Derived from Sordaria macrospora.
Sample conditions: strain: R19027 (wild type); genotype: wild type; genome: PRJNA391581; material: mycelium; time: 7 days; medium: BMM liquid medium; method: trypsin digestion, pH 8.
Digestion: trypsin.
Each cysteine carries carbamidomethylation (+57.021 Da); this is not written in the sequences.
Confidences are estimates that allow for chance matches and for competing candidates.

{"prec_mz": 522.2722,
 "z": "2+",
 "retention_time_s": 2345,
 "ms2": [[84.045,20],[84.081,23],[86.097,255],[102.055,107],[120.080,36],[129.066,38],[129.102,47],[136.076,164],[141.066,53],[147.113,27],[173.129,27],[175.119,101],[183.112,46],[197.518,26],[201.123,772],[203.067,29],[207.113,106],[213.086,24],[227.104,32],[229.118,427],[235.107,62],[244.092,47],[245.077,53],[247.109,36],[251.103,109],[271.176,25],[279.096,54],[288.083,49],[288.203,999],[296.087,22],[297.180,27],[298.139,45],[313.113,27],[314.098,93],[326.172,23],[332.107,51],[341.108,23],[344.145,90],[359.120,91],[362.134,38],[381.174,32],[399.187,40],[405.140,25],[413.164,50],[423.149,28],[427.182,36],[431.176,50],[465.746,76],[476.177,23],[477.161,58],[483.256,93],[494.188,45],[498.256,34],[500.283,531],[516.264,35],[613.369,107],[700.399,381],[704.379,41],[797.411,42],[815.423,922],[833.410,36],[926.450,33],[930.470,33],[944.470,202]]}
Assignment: VEDSLPDLR (very strong)
Modifications: none
Precursor error: +0.3 ppm
Matched intensity: 75%
Bonds covered: 7 of 8
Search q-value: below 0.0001
Organism: Sordaria macrospora
Observed mass: 1042.530 Da
Stretches of unproven order: P6-D7
Peak labels:
84.045  imm(E-H2O)
86.097  imm(L/I)
102.055  imm(E)
175.119  y1
201.123  a2
203.067  internal DS
213.086  internal PD
229.118  b2
245.077  internal ED
271.176  y2-NH3
288.203  y2
314.098  internal EDS-H2O
326.172  internal LPD
332.107  internal EDS
344.145  b3
413.164  b4-H2O
431.176  b4
483.256  y4-NH3
500.283  y4
613.369  y5
700.399  y6
797.411  y7-H2O
815.423  y7
926.450  y8-H2O
944.470  y8